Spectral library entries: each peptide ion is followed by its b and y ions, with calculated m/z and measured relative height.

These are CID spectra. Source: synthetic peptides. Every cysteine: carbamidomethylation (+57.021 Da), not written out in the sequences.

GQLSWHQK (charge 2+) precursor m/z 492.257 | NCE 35
#1 837.400|12 [b7]
#2 798.426|75 [y6]
#3 709.342|32 [b6]
#4 685.342|100 [y5]
#5 598.310|29 [y4]
#6 572.283|2 [b5]
#7 463.746|8 [y7²⁺]
#8 412.230|22 [y3]
#9 399.716|48 [y6²⁺]
#10 386.203|6 [b4]
#11 343.174|2 [y5²⁺]
#12 299.171|20 [b3]
#13 275.171|19 [y2]
#14 186.087|52 [b2]
#15 147.113|2 [y1]

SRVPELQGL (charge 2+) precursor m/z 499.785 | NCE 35
#1 867.468|13 [b8]
#2 810.447|100 [b7]
#3 755.430|14 [y7]
#4 682.388|52 [b6]
#5 656.361|36 [y6]
#6 569.304|23 [b5]
#7 559.309|2 [y5]
#8 440.262|4 [b4]
#9 434.238|75 [b8²⁺]
#10 430.266|15 [y4]
#11 405.727|64 [b7²⁺]
#12 343.209|39 [b3]
#13 341.698|8 [b6²⁺]
#14 317.182|20 [y3]
#15 285.156|4 [b5²⁺]
#16 244.140|11 [b2]
#17 189.123|36 [y2]

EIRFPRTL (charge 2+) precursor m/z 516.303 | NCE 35
#1 633.372|8 [y5]
#2 546.303|1 [b4]
#3 486.303|11 [y4]
#4 451.782|100 [y7²⁺]
#5 450.756|21 [b7²⁺]
#6 400.232|9 [b6²⁺]
#7 399.235|3 [b3]
#8 395.240|8 [y6²⁺]
#9 243.134|1 [b2]
#10 233.150|2 [y2]

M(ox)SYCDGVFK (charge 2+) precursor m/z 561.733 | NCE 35
#1 976.354|17 [b8]
#2 975.424|21 [y8]
#3 888.392|97 [y7]
#4 829.286|23 [b7]
#5 730.217|1 [b6]
#6 725.329|100 [y6]
#7 673.196|25 [b5]
#8 565.298|6 [y5]
#9 450.271|44 [y4]
#10 444.700|15 [y7²⁺]
#11 398.138|37 [b3]
#12 393.250|5 [y3]
#13 363.168|3 [y6²⁺]
#14 294.181|54 [y2]
#15 283.153|1 [y5²⁺]
#16 235.075|29 [b2]

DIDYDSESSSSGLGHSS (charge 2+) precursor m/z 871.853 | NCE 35
#1 1550.624|2 [b15]
#2 1514.588|18 [y15]
#3 1413.565|7 [b14]
#4 1399.561|18 [y14]
#5 1356.544|48 [b13]
#6 1243.460|9 [b12]
#7 1236.497|60 [y13]
#8 1186.438|16 [b11]
#9 1121.471|63 [y12]
#10 1099.406|14 [b10]
#11 1034.438|32 [y11]
#12 1012.374|18 [b9]
#13 925.342|31 [b8]
#14 905.396|100 [y10]
#15 838.310|43 [b7]
#16 819.332|66 [b16²⁺]
#17 818.364|92 [y9]
#18 814.340|68 [y16²⁺]
#19 775.816|13 [b15²⁺]
#20 757.797|43 [y15²⁺]
#21 731.332|55 [y8]
#22 709.268|15 [b6]
#23 700.284|18 [y14²⁺]
#24 644.300|47 [y7]
#25 622.235|26 [b5]
#26 618.752|3 [y13²⁺]
#27 561.239|2 [y12²⁺]
#28 557.268|40 [y6]
#29 517.723|1 [y11²⁺]
#30 507.209|14 [b4]
#31 500.246|13 [y5]
#32 453.202|2 [y10²⁺]
#33 409.686|2 [y9²⁺]
#34 387.162|31 [y4]
#35 366.170|3 [y8²⁺]
#36 344.145|23 [b3]
#37 330.141|6 [y3]

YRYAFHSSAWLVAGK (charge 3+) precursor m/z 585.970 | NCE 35
#1 918.504|49 [y9]
#2 838.399|9 [b6]
#3 831.472|40 [y8]
#4 805.399|18 [b14²⁺]
#5 796.920|9 [y14²⁺]
#6 776.888|22 [b13²⁺]
#7 744.440|20 [y7]
#8 741.370|47 [b12²⁺]
#9 718.870|7 [y13²⁺]
#10 701.341|31 [b5]
#11 691.836|47 [b11²⁺]
#12 673.403|31 [y6]
#13 637.338|7 [y12²⁺]
#14 635.294|22 [b10²⁺]
#15 601.819|2 [y11²⁺]
#16 554.272|29 [b4]
#17 542.254|29 [b9²⁺]
#18 528.285|100 [y10²⁺]
#19 506.735|9 [b8²⁺]
#20 487.324|16 [y5]
#21 483.235|4 [b3]
#22 463.219|42 [b7²⁺]
#23 459.756|7 [y9²⁺]
#24 419.703|64 [b6²⁺]
#25 374.240|9 [y4]
#26 337.205|2 [y6²⁺]
#27 275.171|27 [y3]
#28 244.166|4 [y5²⁺]
#29 204.134|7 [y2]

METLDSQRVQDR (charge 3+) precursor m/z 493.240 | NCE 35
#1 673.837|52 [y11²⁺]
#2 652.301|2 [b11²⁺]
#3 609.315|100 [y10²⁺]
#4 590.249|2 [b5]
#5 558.791|21 [y9²⁺]
#6 502.249|11 [y8²⁺]
#7 481.224|25 [b8²⁺]
#8 475.222|4 [b4]
#9 444.736|17 [y7²⁺]
#10 401.220|2 [y6²⁺]
#11 362.138|3 [b3]
#12 261.090|18 [b2]
#13 175.119|1 [y1]

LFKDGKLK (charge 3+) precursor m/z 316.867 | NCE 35
#1 560.340|2 [y5]
#2 504.282|33 [b4]
#3 445.313|2 [y4]
#4 418.255|23 [y7²⁺]
#5 401.745|1 [b7²⁺]
#6 389.255|5 [b3]
#7 345.203|2 [b6²⁺]
#8 344.721|9 [y6²⁺]
#9 281.155|1 [b5²⁺]
#10 261.160|3 [b2]
#11 260.197|3 [y2]
#12 252.644|2 [b4²⁺]
#13 223.160|100 [y4²⁺]
#14 147.113|3 [y1]
#15 130.602|3 [y2²⁺]

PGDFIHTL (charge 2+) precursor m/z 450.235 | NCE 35
#1 802.409|19 [y7]
#2 768.367|8 [b7]
#3 745.388|15 [y6]
#4 667.320|35 [b6]
#5 630.361|8 [y5]
#6 530.261|15 [b5]
#7 483.293|8 [y4]
#8 417.177|12 [b4]
#9 384.687|100 [b7²⁺]
#10 370.208|31 [y3]
#11 334.164|31 [b6²⁺]
#12 270.108|19 [b3]
#13 233.150|23 [y2]
#14 155.081|8 [b2]

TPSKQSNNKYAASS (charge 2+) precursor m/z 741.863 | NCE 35
#1 1290.644|2 [b12]
#2 1284.618|4 [y12]
#3 1219.607|2 [b11]
#4 1197.586|2 [y11]
#5 1148.569|7 [b10]
#6 1069.491|9 [y10]
#7 985.506|21 [b9]
#8 941.432|15 [y9]
#9 857.411|15 [b8]
#10 854.400|6 [y8]
#11 691.339|18 [y13²⁺]
#12 689.341|100 [b13²⁺]
#13 645.826|88 [b12²⁺]
#14 642.813|18 [y12²⁺]
#15 629.325|11 [b6]
#16 626.314|8 [y6]
#17 610.307|67 [b11²⁺]
#18 599.297|22 [y11²⁺]
#19 574.788|4 [b10²⁺]
#20 542.293|9 [b5]
#21 498.219|8 [y5]
#22 493.257|1 [b9²⁺]
#23 414.235|12 [b4]

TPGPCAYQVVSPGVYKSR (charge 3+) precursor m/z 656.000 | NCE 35
#1 1413.683|1 [b14]
#2 1160.541|8 [b11]
#3 1091.621|6 [y10]
#4 1073.508|17 [b10]
#5 992.552|23 [y9]
#6 974.440|51 [b9]
#7 932.972|3 [y17²⁺]
#8 896.440|8 [b17²⁺]
#9 893.484|86 [y8]
#10 884.446|74 [y16²⁺]
#11 875.372|54 [b8]
#12 855.935|30 [y15²⁺]
#13 852.924|15 [b16²⁺]
#14 807.409|53 [y14²⁺]
#15 806.452|100 [y7]
#16 747.313|24 [b7]
#17 727.394|19 [y13²⁺]
#18 709.399|23 [y6]
#19 691.875|19 [y12²⁺]
#20 652.378|1 [y5]
#21 610.343|16 [y11²⁺]
#22 584.250|19 [b6]
#23 553.309|26 [y4]
#24 546.314|17 [y10²⁺]
#25 513.213|5 [b5]
#26 496.780|20 [y9²⁺]
#27 447.246|39 [y8²⁺]
#28 403.730|73 [y7²⁺]
#29 390.246|7 [y3]
#30 355.203|6 [y6²⁺]
#31 326.692|3 [y5²⁺]
#32 277.158|2 [y4²⁺]
#33 262.151|3 [y2]
#34 256.129|3 [b3]
#35 199.108|3 [b2]